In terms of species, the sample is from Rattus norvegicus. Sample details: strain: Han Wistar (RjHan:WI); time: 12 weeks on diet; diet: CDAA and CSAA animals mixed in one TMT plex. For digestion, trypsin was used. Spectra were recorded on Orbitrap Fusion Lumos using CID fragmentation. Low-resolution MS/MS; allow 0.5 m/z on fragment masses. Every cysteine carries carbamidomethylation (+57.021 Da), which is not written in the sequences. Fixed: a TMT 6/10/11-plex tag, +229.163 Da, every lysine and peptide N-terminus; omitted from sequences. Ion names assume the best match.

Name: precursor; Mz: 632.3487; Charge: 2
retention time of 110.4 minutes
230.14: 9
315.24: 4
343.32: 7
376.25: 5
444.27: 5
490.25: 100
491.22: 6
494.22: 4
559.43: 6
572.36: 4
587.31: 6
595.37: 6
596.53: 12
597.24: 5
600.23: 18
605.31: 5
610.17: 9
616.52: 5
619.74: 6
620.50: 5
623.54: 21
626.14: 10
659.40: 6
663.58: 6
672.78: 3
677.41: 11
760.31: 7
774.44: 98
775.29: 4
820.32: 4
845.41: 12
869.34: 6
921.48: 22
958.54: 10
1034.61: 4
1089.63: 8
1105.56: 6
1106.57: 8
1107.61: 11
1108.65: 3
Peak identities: 315.24 (a1), 343.32 (b1), 444.27 (b2), 490.25 (y4), 491.22 (y4 M+1), 572.36 (b3), 587.31 (y5-H2O), 605.31 (y5), 623.54 (parent-H2O++), 659.40 (b4), 774.44 (b5), 775.29 (b5 M+1), 820.32 (y7), 845.41 (b6), 921.48 (y8), 958.54 (b7), 1089.63 (b8)
Peptide call: ITQSN(deam)AIMR (confident)
Elemental formula: C50[13C]4H95N14[15N]O17S
Precursor mass error: -2.1 ppm
Bond coverage: 8 of 8
Measured neutral mass: 1262.683 Da
Residues the ladder does not order: none